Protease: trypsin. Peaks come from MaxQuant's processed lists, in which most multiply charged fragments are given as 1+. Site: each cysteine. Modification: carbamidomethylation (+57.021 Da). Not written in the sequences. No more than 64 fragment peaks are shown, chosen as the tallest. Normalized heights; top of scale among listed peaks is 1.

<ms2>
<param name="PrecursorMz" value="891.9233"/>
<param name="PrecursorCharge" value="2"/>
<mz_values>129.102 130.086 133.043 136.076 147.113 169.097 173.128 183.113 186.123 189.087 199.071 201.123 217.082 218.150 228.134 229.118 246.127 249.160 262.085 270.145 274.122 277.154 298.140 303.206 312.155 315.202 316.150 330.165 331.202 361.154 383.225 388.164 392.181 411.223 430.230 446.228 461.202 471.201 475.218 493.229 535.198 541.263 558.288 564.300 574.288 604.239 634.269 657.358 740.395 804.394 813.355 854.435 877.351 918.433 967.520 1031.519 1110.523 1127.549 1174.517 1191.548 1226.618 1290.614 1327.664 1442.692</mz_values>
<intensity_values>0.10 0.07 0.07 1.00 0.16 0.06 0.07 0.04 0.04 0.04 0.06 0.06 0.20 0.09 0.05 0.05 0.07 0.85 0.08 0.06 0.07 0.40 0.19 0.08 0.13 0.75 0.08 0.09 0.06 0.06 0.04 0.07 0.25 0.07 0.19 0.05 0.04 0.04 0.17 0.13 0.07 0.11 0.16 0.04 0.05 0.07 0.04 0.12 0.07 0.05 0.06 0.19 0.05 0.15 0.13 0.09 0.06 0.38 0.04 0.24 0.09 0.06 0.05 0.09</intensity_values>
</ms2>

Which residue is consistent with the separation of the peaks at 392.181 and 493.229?
The two peaks differ by 101.048; this matches threonine (T), residue mass 101.048.

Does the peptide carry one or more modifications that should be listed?
Yes, the peptide is modified: oxidation on M9.

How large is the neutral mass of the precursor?
1781.832 Da, which is the difference m/z − 1.00728 multiplied by 2.

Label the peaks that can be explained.
- 147.113: y1 +K
- 218.150: y2 +A
- 315.202: y3 +P
- 430.230: y4 +D
- 558.288: y5 +Q
- 657.358: y6 +V
- 804.394: y7 +M[Oxidation]
- 918.433: y8 +N
- 1031.519: y9 +L
- 1191.548: y10 +C
- 1290.614: y11 +V
- 277.154: b2 +YL
- 392.181: b3 +D
- 493.229: b4 +T
- 129.102: y1-H2O
- 130.086: y1-NH3
- 201.123: y2-NH3
- 541.263: y5-NH3
- 740.395: y7-CH4SO
- 854.435: y8-CH4SO
- 967.520: y9-CH4SO
- 1127.549: y10-CH4SO
- 1174.517: y10-NH3
- 1226.618: y11-CH4SO
- 1327.664: y12-CH4SO
- 1442.692: y13-CH4SO
- 475.218: b4-H2O
- 574.288: b5-H2O
- 249.160: a2
- 169.097: internal PA
- 189.087: internal DT-CO
- 199.071: internal DT-H2O
- 217.082: internal DT
- 228.134: internal LN
- 229.118: internal LD
- 246.127: internal CL-CO
- 262.085: internal NM[Oxidation]
- 274.122: internal CL
- 298.140: internal DTV-H2O
- 312.155: internal LDT-H2O
- 316.150: internal DTV
- 330.165: internal LDT
- 361.154: internal TVC
- 388.164: internal CLN
- 535.198: internal CLNM[Oxidation]
- 133.043: C(cam) immonium
- 136.076: Y immonium

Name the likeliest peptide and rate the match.
YLDTVCLNM[Oxidation]VQDPAK (99%)